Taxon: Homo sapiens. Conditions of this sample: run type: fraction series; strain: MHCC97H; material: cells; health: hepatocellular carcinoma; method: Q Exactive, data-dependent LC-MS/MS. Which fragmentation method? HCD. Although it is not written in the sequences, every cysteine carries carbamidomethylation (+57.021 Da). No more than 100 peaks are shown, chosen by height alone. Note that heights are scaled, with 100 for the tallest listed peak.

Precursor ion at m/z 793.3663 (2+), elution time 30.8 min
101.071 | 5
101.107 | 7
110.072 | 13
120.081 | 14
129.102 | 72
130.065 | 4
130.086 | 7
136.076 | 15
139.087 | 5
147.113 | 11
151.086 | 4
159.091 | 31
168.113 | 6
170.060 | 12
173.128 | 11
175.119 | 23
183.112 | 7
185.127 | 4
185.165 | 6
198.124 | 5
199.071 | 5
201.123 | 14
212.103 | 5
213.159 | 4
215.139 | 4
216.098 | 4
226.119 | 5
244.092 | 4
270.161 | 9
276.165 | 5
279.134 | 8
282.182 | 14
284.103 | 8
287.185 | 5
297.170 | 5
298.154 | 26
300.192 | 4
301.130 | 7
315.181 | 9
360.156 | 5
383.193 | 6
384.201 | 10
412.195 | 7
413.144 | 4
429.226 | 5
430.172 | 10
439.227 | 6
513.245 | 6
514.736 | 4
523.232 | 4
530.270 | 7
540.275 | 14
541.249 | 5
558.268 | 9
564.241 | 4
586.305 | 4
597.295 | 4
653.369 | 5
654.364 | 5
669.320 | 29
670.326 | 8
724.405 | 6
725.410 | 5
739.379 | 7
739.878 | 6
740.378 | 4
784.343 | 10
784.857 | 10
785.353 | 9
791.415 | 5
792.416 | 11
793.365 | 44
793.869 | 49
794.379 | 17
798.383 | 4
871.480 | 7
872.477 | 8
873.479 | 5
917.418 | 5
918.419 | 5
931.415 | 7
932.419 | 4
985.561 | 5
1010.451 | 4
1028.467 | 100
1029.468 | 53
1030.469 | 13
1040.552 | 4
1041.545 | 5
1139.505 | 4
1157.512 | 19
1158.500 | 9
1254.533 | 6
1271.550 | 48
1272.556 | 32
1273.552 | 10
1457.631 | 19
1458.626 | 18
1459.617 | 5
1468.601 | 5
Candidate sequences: {"KWNEPFDETYTR": "secure"}
Elemental formula: C72H100N18O23
Theoretical neutral mass: 1584.7209 Da
Precursor error: -1.8 ppm
Share of listed intensity explained: 64%
Protein's organism: Homo sapiens
Observed mass: 1584.718 Da
Matched peaks:
1028.467 y8
1029.468 y8 iso1
793.869 p 2+ iso1
1271.550 y10
793.365 p 2+
1272.556 y10 iso1
159.091 imm(W)
669.320 y5
298.154 b2-NH3
175.119 y1
1457.631 y11
1157.512 y9
1458.626 y11 iso1
136.076 imm(Y)
120.081 imm(F)
540.275 y4
1030.469 y8 iso2
1273.552 y10 iso2
784.343 y6
430.172 internal WNE
784.857 p-NH3 2+
558.268 b4
315.181 b2
785.353 p-NH3 2+ iso1
670.326 y5 iso1
301.130 internal WN
530.270 a4
101.107 a1
931.415 y7
412.195 b3-NH3
439.227 y3
1254.533 y10-NH3
287.185 a2
541.249 b4-NH3
297.170 b2-H2O
1459.617 y11 iso2
276.165 y2
360.156 internal PFD
429.226 b3
917.418 b7
1139.505 y9-H2O
932.419 y7 iso1
216.098 internal NE-CO
1010.451 y8-H2O
514.736 y8 2+
244.092 internal NE